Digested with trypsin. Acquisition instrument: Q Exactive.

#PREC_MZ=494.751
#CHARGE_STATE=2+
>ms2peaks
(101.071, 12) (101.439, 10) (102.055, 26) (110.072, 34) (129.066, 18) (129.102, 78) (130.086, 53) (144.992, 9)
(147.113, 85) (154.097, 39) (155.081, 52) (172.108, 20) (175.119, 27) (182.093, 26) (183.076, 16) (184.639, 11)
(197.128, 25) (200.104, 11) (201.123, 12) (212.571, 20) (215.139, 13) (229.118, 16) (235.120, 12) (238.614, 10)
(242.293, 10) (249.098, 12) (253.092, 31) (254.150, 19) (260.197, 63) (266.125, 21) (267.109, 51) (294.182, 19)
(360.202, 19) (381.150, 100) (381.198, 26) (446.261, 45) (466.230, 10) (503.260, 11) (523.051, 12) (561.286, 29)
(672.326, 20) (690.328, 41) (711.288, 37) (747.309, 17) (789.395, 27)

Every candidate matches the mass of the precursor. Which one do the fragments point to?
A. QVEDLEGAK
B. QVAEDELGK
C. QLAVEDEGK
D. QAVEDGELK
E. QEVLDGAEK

D; QAVEDGELK.

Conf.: 99%
Peak labels:
y1	147.113
y2	260.197
y4	446.261
y5	561.286
y6	690.328
y7	789.395
b2	200.104
y1-H2O	129.102
y1-NH3	130.086
y6-H2O	672.326
b2-H2O	182.093
b2-NH3	183.076
b7-H2O	711.288
a1	101.071
a2	172.108
immonium E	102.055